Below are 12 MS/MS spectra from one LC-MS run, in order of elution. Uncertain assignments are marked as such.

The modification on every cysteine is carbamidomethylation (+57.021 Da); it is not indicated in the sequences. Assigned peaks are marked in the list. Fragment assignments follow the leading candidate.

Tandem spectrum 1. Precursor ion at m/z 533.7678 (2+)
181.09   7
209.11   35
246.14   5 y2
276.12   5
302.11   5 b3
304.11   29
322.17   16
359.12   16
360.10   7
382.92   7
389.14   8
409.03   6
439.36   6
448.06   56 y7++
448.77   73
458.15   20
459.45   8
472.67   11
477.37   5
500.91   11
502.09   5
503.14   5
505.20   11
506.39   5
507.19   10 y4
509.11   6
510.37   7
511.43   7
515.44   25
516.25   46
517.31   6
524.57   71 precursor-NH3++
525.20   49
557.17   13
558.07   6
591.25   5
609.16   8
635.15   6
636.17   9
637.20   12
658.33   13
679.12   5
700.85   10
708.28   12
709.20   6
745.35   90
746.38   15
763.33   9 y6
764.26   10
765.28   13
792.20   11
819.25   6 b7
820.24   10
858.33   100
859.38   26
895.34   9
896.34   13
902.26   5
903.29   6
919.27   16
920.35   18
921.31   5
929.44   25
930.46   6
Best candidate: GIMQQM[Oxidation]NVK as its M+2 isotope
ID confidence: 0.80
Also possible: none of these, probability 0.20

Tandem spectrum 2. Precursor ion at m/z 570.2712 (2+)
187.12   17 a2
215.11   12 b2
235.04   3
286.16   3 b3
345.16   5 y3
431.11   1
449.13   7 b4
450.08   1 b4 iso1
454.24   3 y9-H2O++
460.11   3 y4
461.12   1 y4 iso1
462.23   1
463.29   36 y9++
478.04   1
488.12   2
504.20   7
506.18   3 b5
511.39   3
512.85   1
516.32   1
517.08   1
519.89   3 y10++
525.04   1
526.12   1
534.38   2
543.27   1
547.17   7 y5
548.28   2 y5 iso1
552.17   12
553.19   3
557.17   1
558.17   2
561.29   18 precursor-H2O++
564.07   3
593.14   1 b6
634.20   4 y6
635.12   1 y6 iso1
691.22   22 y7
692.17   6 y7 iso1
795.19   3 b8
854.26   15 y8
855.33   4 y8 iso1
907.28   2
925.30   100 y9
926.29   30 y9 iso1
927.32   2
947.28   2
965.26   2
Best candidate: TIAM[Dioxidation]GSSDGLR
ID confidence: 0.90
Also possible: n/a
Explained intensity: 84% | From protein: ATP synthase subunit beta (atpD, P0ABB6)

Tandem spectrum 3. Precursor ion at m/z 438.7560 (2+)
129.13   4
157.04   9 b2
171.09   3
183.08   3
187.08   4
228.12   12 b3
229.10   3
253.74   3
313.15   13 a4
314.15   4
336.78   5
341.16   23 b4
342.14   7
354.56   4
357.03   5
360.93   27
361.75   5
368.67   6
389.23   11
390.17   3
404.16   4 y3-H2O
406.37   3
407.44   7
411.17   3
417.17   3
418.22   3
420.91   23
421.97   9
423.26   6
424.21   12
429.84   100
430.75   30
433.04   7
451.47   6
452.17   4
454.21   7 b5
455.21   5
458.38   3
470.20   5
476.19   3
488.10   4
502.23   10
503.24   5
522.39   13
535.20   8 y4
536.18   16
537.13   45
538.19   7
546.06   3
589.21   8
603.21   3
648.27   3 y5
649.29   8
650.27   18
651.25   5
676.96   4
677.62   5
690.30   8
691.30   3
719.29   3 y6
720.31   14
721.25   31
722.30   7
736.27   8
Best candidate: GVAIIM[Oxidation]QK as its M+1 isotope
ID confidence: 0.30
Also possible: RIALTM[Oxidation]R, probability 0.10; none of these, probability 0.60

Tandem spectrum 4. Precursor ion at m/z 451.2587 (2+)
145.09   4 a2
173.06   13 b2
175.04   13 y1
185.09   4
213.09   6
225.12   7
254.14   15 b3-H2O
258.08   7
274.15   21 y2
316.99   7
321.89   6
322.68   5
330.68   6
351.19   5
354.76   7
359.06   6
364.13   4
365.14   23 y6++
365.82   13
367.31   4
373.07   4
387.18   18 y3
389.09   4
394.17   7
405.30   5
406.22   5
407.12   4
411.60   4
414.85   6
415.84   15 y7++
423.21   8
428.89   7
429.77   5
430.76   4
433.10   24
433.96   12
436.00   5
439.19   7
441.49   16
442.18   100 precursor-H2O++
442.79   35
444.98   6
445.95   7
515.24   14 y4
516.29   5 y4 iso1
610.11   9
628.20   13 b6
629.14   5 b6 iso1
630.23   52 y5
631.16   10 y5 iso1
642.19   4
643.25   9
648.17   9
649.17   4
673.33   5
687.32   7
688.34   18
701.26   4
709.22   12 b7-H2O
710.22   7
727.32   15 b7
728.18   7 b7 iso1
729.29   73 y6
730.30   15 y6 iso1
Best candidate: ATVN[Deamidated]QLVR
ID confidence: 0.50
Also possible: ATVNQ[Deamidated]LVR, probability 0.50
From protein: Small ribosomal subunit protein uS12 (rpsL, P0A7S5)

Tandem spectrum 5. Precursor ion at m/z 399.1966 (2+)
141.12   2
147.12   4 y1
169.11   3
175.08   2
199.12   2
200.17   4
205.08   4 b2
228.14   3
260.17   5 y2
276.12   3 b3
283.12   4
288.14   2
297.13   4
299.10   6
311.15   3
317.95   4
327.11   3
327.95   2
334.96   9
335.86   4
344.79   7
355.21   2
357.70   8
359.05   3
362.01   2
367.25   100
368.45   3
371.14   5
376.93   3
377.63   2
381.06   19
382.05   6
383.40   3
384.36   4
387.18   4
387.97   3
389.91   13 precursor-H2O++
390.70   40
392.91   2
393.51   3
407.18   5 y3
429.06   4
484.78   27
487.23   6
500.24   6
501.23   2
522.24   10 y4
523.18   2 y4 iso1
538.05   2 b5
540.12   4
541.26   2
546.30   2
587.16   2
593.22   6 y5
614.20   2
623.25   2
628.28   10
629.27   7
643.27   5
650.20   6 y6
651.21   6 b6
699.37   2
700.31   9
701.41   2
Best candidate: M[Oxidation]GAN[Deamidated]FLK
ID confidence: 0.99
Also possible: n/a
Explained intensity: 15% | From protein: Elongation factor G (fusA, P0A6N0)

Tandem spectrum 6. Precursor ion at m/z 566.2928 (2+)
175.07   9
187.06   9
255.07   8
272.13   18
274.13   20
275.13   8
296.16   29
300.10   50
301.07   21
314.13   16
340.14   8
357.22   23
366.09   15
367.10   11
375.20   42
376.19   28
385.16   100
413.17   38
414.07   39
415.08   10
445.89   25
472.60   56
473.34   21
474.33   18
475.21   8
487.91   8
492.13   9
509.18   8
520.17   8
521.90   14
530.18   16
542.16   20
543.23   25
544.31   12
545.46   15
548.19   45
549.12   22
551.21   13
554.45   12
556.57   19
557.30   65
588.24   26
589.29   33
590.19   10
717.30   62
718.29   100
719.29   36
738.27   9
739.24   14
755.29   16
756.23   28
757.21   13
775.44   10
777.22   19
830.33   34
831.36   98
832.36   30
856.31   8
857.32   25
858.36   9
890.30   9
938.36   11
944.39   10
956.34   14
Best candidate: unassigned

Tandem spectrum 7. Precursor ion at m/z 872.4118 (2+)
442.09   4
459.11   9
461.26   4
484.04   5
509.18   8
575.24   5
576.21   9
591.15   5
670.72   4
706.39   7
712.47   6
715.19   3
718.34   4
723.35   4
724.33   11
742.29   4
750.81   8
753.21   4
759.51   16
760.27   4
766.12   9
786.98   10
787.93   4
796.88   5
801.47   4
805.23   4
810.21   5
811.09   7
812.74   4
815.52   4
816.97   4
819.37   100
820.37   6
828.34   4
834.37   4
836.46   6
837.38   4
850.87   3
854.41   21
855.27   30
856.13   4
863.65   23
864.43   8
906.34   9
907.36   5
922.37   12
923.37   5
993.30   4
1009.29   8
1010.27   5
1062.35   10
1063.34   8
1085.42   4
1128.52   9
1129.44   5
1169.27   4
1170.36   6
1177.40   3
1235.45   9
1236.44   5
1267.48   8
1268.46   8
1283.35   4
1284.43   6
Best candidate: no confident match

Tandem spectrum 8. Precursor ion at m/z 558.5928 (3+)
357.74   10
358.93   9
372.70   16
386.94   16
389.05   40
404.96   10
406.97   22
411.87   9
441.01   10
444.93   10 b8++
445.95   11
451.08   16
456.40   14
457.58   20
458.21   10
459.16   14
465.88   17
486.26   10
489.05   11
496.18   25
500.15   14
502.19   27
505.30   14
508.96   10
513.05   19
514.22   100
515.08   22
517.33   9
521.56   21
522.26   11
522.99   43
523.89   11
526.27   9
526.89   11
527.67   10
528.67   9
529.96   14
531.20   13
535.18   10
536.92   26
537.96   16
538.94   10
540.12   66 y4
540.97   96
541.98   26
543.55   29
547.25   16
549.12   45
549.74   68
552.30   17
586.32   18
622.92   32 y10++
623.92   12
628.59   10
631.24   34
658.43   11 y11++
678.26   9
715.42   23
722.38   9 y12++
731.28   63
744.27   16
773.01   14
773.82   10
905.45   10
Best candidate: LDQALAEM[Oxidation]FPDYSR as its M+2 isotope
ID confidence: 0.75
Also possible: LDQ[Deamidated]ALAEM[Oxidation]FPDYSR as its M+1 isotope, probability 0.05; none of these, probability 0.20

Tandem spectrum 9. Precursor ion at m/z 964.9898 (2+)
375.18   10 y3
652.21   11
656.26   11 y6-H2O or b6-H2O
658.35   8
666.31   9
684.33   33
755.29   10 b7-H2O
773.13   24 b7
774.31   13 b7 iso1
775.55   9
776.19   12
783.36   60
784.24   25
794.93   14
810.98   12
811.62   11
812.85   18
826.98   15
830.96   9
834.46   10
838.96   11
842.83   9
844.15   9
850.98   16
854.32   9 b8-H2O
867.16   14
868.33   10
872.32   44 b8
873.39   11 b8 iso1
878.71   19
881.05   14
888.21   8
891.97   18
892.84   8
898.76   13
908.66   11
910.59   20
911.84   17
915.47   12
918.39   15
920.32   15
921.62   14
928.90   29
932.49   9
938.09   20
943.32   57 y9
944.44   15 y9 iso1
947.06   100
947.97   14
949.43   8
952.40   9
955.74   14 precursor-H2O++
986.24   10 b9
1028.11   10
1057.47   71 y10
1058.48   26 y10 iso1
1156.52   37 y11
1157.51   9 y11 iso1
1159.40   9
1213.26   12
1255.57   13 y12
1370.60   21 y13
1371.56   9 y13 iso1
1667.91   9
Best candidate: GDAW[Oxidation]IDVVNPATEAVISR
ID confidence: 0.70
Also possible: none of these, probability 0.30

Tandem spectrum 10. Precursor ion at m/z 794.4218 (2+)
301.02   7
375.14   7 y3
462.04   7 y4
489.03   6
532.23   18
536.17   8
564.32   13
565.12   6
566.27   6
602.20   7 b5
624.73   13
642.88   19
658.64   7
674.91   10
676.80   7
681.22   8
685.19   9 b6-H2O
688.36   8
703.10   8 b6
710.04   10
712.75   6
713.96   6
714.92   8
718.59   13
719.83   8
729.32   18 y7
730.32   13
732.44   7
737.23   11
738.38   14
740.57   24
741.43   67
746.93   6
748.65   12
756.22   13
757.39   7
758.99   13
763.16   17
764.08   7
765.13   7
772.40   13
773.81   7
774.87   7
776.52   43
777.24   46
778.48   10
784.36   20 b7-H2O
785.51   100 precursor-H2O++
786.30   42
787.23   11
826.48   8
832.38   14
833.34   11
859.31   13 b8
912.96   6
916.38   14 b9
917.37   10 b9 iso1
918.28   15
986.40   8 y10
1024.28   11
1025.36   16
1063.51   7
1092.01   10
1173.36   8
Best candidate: [Delta:H(2)C(2)]-VFTEVTVGGPLSNNK
ID confidence: 0.90
Also possible: n/a
Explained intensity: 24% | From protein: Pyruvate kinase II (pykA, P21599)

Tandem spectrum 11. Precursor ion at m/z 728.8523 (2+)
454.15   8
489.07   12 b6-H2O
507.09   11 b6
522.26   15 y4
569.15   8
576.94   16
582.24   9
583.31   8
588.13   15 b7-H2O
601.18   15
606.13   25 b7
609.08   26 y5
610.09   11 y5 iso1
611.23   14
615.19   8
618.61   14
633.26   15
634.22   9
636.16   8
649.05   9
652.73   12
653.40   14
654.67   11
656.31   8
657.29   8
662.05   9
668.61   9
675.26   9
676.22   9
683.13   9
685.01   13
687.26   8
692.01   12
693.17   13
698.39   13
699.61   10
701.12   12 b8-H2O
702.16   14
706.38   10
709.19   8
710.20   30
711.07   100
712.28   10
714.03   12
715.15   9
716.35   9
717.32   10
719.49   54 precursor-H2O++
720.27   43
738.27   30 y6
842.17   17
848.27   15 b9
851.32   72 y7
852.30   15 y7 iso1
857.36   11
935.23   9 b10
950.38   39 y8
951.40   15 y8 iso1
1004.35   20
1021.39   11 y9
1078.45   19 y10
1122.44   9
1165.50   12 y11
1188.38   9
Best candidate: GM[Dioxidation]ASGAVIESFLDK
ID confidence: 0.85
Also possible: none of these, probability 0.15
Explained intensity: 40% | From protein: Translation initiation factor IF-2 (infB, P0A706)

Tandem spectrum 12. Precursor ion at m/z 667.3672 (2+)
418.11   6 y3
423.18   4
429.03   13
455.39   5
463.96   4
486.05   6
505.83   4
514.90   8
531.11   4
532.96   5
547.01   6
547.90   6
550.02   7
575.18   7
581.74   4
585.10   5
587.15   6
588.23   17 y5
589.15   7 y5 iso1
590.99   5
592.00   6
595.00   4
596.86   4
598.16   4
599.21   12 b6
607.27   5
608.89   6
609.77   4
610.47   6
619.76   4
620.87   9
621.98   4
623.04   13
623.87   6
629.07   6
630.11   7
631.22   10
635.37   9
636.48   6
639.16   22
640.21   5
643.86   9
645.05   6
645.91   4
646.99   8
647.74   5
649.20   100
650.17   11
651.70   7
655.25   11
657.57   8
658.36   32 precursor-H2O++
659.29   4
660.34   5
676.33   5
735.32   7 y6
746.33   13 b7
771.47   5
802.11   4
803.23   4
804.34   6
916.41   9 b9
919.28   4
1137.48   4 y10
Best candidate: [Delta:H(2)C(2)]-AVAFALFGLQDR
ID confidence: 0.85
Also possible: none of these, probability 0.15
Explained intensity: 19% | From protein: Large ribosomal subunit assembly factor BipA (bipA, P0A3B3)

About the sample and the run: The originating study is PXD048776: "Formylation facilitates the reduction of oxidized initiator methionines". Sample organism: Escherichia coli. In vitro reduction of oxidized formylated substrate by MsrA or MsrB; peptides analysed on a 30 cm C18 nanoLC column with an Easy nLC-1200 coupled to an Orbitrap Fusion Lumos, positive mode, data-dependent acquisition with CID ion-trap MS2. Conditions of this sample: method: C18 nanoLC, Orbitrap Fusion Lumos, positive mode, DDA CID. Protease for the digest: trypsin. Fragmentation technique: CID. Fragment tolerance: 0.5 m/z.